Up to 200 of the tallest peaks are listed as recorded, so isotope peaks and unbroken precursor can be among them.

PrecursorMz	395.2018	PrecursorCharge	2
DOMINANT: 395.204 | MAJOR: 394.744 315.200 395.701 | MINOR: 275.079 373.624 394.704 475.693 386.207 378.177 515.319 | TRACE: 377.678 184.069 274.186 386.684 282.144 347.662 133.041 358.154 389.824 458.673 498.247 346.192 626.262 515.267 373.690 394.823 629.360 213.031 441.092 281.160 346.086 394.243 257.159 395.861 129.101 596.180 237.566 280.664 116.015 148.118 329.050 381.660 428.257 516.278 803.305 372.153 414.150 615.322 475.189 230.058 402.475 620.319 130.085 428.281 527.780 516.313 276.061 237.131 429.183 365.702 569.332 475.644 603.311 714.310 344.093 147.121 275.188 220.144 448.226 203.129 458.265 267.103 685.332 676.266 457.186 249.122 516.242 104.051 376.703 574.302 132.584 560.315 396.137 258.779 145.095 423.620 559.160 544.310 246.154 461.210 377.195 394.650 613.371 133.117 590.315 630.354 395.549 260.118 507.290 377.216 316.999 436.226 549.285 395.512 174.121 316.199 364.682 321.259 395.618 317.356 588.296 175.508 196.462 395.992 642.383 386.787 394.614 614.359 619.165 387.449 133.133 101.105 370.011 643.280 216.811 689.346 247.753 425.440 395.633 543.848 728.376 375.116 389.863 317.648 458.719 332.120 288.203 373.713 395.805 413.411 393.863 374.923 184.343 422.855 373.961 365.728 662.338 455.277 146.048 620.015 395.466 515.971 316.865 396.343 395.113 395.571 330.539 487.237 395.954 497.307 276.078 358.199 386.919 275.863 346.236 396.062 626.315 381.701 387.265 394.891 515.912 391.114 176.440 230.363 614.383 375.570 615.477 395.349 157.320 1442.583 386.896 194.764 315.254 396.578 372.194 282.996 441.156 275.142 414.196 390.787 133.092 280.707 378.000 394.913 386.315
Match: C(cam)NSLPAK (0.95)
Formula: C32H56N10O11S; Calculated monoisotopic mass: 788.3851 Da; Intensity explained: 16%; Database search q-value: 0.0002; Protein's organism: Homo sapiens; Order not shown by the fragments: P5-A6
Fragment annotation:
315.20,y3
428.28,y4
515.32,y5
629.36,y6
275.08,b2
475.19,b4
643.28,b6
129.10,y1-H2O
130.09,y1-NH3
497.31,y5-H2O
344.09,b3-H2O
457.19,b4-H2O
626.26,b6-NH3
133.04,a1
386.68,parent-NH3²⁺

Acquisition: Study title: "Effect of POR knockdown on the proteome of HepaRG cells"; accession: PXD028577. Biological source: Homo sapiens. Sample conditions: strain: HepaRG; material: differentiated HepaRG cells; genotype: vector control. The proteins underwent trypsin digestion. Acquisition instrument: 6550 iFunnel Q-TOF LC/MS.